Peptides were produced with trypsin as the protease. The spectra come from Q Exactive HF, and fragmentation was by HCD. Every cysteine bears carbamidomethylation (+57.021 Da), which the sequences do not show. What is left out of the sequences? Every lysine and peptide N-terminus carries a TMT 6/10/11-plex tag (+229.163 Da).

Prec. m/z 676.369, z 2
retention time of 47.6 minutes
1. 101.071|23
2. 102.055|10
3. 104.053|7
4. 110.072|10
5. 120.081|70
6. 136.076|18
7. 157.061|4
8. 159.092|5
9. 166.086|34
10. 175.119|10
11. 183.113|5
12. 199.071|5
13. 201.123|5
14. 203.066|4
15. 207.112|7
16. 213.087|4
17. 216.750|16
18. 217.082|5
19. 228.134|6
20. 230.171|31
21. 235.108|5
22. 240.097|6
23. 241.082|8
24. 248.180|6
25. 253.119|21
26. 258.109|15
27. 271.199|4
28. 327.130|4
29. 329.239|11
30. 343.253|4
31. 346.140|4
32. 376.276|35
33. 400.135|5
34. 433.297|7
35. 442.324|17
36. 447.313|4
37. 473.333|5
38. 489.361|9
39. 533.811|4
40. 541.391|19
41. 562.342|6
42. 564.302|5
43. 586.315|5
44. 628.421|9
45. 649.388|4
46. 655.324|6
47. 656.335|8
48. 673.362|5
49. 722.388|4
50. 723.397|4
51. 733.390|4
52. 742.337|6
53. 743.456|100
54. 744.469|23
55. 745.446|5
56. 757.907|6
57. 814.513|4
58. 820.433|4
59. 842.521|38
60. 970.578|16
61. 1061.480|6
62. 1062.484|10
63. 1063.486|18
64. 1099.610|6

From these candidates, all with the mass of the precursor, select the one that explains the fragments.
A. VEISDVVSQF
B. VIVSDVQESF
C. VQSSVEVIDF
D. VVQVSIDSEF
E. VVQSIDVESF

It is B, VIVSDVQESF. Matched b and y fragment ions: 2 for A, 9 for B, 2 for C, 3 for D and 5 for E.

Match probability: 99%
Fragment ions: imm(Q) = 101.071, imm(E) = 102.055, imm(F) = 120.081, y1 = 166.086, internal ES-H2O = 199.071, internal SD = 203.066, internal ES = 217.082, internal VQ = 228.134, cleaved tag = 230.171, y2-H2O = 235.108, internal QE-H2O = 240.097, y2 = 253.119, internal QE = 258.109, b1 = 329.239, b2 = 442.324, b3 = 541.391, b4 = 628.421, b5 = 743.456, b6 = 842.521, b7 = 970.578